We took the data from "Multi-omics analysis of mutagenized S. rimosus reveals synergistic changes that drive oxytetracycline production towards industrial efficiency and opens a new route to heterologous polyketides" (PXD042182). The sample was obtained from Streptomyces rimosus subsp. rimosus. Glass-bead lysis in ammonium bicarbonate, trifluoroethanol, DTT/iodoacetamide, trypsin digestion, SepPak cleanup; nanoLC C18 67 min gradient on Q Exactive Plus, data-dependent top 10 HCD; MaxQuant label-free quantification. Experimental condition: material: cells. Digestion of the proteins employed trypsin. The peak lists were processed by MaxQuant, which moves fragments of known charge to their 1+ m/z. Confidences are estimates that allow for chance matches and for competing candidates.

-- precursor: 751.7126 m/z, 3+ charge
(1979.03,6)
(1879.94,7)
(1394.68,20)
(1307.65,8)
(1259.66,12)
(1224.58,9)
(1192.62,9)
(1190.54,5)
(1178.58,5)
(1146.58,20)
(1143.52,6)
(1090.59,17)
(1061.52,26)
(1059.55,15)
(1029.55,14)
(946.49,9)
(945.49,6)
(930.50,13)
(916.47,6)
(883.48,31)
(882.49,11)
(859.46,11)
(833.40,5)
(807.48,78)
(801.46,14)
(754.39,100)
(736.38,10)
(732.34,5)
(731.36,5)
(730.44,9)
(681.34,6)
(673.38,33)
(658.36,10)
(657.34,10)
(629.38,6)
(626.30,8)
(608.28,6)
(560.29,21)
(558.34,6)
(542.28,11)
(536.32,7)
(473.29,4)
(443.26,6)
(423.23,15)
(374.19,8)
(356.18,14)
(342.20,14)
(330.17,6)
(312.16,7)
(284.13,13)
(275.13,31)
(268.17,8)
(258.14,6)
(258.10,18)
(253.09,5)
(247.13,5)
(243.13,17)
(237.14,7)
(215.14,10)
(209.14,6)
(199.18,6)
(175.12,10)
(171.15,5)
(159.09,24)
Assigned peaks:
754.39 y6
673.38 b6
275.13 b2
1061.52 b9
159.09 imm W
560.29 b5
1394.68 y11
423.23 y3
356.18 b3-H2O
1029.55 y8
859.46 b7
542.28 b5-H2O
882.49 y7
736.38 y6-H2O
657.34 y5
1192.62 y9
946.49 b8
1224.58 b10
1307.65 y10
374.19 b3
237.14 internal HV
1879.94 y15
1979.03 y16
258.14 y2-H2O
209.14 internal HV-CO
608.28 internal PPHFE
247.13 a2
Plausible peptides:
  HHVSVLWSDYFKPPHFEK (prob. 99%)
Modifications: none
Molecular formula: C109H149N27O26
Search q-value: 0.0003
Measured neutral mass: 2252.116 Da
Residues whose order the peaks leave open: S4-V5, P14-H15, F16-K18